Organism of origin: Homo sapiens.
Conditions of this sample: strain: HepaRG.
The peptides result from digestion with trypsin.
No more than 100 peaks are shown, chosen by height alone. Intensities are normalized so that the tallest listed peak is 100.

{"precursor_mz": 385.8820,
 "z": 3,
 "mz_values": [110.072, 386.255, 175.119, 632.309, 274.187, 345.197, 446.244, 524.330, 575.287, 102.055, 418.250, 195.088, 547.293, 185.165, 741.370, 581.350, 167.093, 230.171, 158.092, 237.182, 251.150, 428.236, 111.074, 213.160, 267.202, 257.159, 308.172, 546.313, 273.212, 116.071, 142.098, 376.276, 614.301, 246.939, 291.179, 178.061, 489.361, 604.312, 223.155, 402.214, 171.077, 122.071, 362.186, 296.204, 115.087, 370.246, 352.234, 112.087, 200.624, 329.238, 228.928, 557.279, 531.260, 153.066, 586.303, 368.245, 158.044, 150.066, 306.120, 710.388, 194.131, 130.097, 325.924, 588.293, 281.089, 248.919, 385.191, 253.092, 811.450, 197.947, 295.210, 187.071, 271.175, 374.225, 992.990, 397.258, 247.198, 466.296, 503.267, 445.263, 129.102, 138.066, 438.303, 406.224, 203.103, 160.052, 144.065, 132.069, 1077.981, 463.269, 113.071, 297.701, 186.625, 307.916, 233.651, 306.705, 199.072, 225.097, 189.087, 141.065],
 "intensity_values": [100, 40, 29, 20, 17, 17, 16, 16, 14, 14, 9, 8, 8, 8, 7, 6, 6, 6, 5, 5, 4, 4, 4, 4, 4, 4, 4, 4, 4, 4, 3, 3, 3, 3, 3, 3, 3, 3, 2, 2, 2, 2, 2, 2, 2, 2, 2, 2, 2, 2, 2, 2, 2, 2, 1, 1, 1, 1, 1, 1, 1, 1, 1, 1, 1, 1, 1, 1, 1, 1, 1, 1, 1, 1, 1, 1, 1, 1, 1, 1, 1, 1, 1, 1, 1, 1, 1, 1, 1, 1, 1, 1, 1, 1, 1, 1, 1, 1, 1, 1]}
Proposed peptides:
- (tmt)-DTEGHLVR	firm
Chemical formula: C46[13C]4H83N14[15N]O16; Monoisotopic mass: 1154.6247 Da; Explained intensity: 72%; Cleavages seen: 6 of 7; Organism: Homo sapiens; Order taken from the database: H5-L6
Explained peaks:
  175.119 y1+
  274.187 y2+
  524.330 y4+
  581.350 y5+
  291.179 y5++
  710.388 y6+
  406.224 y7++
  345.197 b1+
  446.244 b2+
  575.287 b3+
  632.309 b4+
  158.092 y1-NH3+
  257.159 y2-NH3+
  370.246 y3-NH3+
  428.236 b2-H2O+
  557.279 b3-H2O+
  614.301 b4-H2O+
  418.250 a2+
  547.293 a3+
  604.312 a4+
  167.093 int(GH-CO)
  185.165 int(LV-CO)
  187.071 int(EG)
  195.088 int(GH)
  213.160 int(LV)
  223.155 int(HL-CO)
  251.150 int(HL)
  308.172 int(GHL)
  102.055 immonium E
  110.072 immonium H
  112.087 immonium R-NH3
  230.171 whole tag
  111.074 immonium H M+1